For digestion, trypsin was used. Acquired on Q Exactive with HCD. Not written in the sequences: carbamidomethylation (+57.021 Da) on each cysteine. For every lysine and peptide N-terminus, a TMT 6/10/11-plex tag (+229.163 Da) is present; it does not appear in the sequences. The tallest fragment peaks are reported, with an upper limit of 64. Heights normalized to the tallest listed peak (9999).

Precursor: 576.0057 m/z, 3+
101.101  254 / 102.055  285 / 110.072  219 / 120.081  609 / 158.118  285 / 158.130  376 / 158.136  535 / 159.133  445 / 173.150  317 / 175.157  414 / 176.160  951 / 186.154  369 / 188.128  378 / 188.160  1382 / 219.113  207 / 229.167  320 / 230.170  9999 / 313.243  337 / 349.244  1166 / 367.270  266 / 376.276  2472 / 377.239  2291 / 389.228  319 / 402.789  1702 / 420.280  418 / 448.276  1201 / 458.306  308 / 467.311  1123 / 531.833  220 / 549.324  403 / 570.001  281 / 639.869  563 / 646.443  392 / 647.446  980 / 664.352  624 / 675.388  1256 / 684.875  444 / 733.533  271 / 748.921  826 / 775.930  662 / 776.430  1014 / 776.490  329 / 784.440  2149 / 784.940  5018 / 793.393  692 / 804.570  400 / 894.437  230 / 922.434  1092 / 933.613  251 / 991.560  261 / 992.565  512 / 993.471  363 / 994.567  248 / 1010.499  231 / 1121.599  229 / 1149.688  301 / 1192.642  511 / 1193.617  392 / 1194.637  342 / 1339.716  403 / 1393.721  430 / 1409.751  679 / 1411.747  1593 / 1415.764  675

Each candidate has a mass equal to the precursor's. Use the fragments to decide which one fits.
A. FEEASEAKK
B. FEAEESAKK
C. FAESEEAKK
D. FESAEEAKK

C
Count the b and y ions that match: 12 for A, 10 for B, 17 for C and 14 for D.

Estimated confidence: 0.99
Peak assignments: 102.055: imm. E, 120.081: imm. F, 230.170: whole tag, 349.244: a1, 367.270: y2 2+, 376.276: y1, 377.239: b1, 402.789: y3 2+, 420.280: a2, 448.276: b2, 458.306: y4-H2O 2+, 467.311: y4 2+, 531.833: y5 2+, 549.324: a3, 570.001: p-H2O 3+, 639.869: y7 2+, 664.352: b4, 675.388: y8 2+, 733.533: y2, 793.393: b5, 804.570: y3, 894.437: a6, 922.434: b6, 933.613: y4, 993.471: b7, 1149.688: y6